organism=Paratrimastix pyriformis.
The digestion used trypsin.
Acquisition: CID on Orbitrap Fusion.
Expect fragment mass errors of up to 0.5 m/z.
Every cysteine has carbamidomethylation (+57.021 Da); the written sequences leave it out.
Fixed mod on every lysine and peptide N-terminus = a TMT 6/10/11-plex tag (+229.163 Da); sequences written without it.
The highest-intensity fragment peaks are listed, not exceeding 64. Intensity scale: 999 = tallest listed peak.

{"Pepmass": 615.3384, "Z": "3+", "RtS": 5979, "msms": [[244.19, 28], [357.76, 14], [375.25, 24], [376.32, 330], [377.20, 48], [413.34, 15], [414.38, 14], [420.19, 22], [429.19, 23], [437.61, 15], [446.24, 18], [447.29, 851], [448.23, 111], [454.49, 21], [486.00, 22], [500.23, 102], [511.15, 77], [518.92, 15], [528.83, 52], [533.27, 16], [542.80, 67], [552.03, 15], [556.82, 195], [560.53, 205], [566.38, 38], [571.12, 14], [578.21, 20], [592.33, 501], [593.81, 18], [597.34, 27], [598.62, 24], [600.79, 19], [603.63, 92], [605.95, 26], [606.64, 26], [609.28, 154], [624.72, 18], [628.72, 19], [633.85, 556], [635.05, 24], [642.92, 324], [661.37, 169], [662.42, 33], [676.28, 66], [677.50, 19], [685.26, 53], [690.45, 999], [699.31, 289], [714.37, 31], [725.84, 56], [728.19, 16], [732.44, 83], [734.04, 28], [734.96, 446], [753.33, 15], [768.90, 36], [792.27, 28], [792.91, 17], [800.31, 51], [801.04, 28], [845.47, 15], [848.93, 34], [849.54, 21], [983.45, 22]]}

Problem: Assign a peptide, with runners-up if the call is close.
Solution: {"DHLEDCLATLAK": 0.99}

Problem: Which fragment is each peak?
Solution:
ion	m/z
y1	376.32
y1 M+1	377.20
b5(2+)	420.19
y2	447.29
y2 M+1	448.23
b6(2+)	500.23
b7(2+)	556.82
y3	560.53
b8(2+)	592.33
p-H2O(3+)	609.28
b9-H2O(2+)	633.85
b9(2+)	642.92
y4	661.37
y4 M+1	662.42
b10-H2O(2+)	690.45
b10(2+)	699.31
y5-H2O	714.37
y5	732.44
b11(2+)	734.96

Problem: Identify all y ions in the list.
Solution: y1, y2, y3, y4 and y5.

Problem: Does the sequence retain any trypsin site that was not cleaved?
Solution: There are none.